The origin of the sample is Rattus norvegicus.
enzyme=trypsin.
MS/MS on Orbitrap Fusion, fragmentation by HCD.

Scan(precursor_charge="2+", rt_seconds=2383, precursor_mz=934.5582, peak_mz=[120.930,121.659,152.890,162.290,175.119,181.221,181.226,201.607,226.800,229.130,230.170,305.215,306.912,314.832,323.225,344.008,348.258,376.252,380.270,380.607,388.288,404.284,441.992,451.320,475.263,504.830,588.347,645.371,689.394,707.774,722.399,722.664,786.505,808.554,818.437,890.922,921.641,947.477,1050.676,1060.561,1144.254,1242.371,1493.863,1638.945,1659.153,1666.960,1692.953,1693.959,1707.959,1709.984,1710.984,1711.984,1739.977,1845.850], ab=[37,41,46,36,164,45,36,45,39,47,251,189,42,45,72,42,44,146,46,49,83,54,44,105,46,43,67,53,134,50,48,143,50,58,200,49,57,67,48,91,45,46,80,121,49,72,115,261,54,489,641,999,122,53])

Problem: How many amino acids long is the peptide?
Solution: Number of residues: 11.

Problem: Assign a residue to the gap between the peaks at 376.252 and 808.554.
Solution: The gap is 432.302, which matches lysine (K) with a TMTpro tag, residue mass 432.302.

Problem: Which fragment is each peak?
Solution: 175.119 is y1 | 229.130 is y2-NH3 | 305.215 is intact tag | 348.258 is a1 | 376.252 is b1 | 475.263 is y4 | 588.347 is y5 | 689.394 is y6 | 808.554 is b2 | 818.437 is y7 | 921.641 is b3 | 947.477 is y8 | 1050.676 is b4 | 1060.561 is y9

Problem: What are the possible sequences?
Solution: [+304.2071]-AK[+304.2071]IEETITQAR (prob. 99%)

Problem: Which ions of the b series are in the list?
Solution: b1, b2, b3 and b4.

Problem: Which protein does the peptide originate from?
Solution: Voltage-dependent calcium channel subunit alpha-2/delta-1 (Cacna2d1, P54290), residues 614 to 624.

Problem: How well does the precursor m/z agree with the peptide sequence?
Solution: Expected m/z 934.5585; deviation -0.3 ppm.